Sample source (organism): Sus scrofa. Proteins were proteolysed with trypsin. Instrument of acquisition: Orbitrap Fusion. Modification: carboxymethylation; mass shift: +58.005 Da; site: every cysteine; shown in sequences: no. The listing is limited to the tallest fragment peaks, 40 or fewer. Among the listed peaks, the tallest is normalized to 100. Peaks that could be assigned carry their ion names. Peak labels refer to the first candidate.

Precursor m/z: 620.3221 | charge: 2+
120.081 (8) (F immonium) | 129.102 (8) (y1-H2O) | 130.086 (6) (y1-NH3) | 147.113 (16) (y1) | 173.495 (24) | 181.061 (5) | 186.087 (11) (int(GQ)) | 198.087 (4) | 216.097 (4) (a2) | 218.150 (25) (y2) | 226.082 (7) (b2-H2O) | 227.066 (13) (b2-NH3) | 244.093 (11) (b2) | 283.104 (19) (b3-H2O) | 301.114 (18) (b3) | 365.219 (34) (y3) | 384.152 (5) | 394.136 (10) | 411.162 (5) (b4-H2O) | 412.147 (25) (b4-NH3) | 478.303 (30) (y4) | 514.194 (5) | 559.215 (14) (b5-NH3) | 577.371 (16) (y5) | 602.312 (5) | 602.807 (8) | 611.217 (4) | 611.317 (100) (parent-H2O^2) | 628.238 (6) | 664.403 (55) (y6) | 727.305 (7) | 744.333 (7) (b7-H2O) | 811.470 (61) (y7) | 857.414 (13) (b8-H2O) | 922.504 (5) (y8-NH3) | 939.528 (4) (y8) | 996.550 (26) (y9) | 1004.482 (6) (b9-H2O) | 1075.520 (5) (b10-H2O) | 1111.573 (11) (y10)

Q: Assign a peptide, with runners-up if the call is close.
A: {"QDGQFSVLFAK": "99%"}

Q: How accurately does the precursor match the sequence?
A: The m/z should be 620.3220 in theory, so the error is +0.1 ppm.